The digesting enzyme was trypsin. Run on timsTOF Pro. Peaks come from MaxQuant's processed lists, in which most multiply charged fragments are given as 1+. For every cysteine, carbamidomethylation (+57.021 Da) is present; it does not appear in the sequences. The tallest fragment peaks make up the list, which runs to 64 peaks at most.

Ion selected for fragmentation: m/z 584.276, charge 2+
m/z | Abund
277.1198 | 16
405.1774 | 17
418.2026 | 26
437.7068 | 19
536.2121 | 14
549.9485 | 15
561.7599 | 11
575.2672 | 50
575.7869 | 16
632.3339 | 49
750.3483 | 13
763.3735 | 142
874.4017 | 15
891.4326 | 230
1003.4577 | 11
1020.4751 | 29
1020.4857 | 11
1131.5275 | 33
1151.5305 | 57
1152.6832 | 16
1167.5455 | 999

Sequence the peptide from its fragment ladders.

Precursor m/z 584.276, charge 2+, neutral mass 1166.537 Da.

y ions read from the C-terminal end; the starting point is water plus a proton (19.018):
y ion 418.2026: +399.1848 = unidentified residues
y ion 632.3339: +214.1313 = a gap that could be L/I + T
y ion 763.3735: +131.0396 = M
y ion 891.4326: +128.0591 = Q
y ion 1020.4751: +129.0425 = E
Delta (MH+ - last y): 147.07 = F

The b ladder begins at 1.007 (a proton) and is read from the N-terminus:
b2 277.1198: +276.1125 = a gap that could be E + F
b3 405.1774: +128.0576 = Q
b4 536.2121: +131.0347 = M
b ion 750.3483: +214.1362 = a gap that could be L/I + T
(MH+ - H2O) less the final b ion: 399.19 = unidentified residues

Together the steps give FEQM(214.1362 Da)(399.1848 Da), with each open stretch written as its mass.

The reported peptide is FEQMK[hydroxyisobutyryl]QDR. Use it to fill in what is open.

214.1362 = K[hydroxyisobutyryl] (calculated 214.132)
399.1848 = QDR (calculated 399.187)
Whole peptide: calculated 1166.539 Da, measured 1166.537.

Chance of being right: 0.90
Fragment matches: 277.1198 is b2; 405.1774 is b3; 418.2026 is y3; 437.7068 is y6-17^2; 536.2121 is b4; 575.2672 is precursor-18^2; 632.3339 is y4; 750.3483 is b5; 763.3735 is y5; 874.4017 is y6-17; 891.4326 is y6; 1003.4577 is y7-17; 1020.4751 is y7; 1167.5455 is precursor